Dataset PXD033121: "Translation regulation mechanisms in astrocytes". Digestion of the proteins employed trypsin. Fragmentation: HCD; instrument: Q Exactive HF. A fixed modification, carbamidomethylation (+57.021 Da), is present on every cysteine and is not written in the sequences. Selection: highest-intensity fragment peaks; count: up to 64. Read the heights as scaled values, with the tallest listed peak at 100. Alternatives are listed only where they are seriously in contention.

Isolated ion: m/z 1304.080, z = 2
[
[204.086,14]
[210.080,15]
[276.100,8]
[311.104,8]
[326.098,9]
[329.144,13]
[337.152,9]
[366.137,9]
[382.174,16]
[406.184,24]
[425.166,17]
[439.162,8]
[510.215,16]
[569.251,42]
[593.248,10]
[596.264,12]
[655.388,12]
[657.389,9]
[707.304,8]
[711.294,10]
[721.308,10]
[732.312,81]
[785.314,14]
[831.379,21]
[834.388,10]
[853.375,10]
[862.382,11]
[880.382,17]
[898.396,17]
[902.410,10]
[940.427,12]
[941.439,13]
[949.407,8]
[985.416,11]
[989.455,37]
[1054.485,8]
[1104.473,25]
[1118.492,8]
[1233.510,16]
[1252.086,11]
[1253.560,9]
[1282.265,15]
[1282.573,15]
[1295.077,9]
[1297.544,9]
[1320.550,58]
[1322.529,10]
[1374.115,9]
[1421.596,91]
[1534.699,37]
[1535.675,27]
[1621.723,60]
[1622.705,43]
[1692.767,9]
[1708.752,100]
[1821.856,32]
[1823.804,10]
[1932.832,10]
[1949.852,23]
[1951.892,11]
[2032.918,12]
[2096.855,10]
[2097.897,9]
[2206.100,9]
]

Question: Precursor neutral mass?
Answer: Evaluating 2 × (m/z − 1.00728) gives 2606.145 Da.

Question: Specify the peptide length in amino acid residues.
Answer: The peptide is 23 residues long.

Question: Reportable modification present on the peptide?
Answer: Yes. Modification list: oxidation on M6.

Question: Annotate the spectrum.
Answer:
int(YM[Oxidation]) 311.104
b4-H2O 329.144
y3 406.184
b5 510.215
y4 569.251
y12 2+ 711.294
y5 732.312
y6 831.379
y7 902.410
y8 989.455
y9 1104.473
y10 1233.510
parent-H2O 2+ 1295.077
y11 1320.550
y12 1421.596
y13 1534.699
y14 1621.723
y15 1708.752
y16 1821.856
y17-H2O 1932.832
y18 2097.897

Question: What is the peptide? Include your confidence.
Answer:
1. SSTAYM[Oxidation]ELSSLTSEDSAVYYCAR, high

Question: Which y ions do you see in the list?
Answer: y3, y4, y5, y6, y7, y8, y9, y10, y11, y12, y13, y14, y15, y16 and y18.

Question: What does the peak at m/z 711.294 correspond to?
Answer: Assignment for m/z 711.294: y12 2+, i.e. the last 12 residues (TSEDSAVYYCAR), charge 2+.

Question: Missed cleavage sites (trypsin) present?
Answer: No missed sites.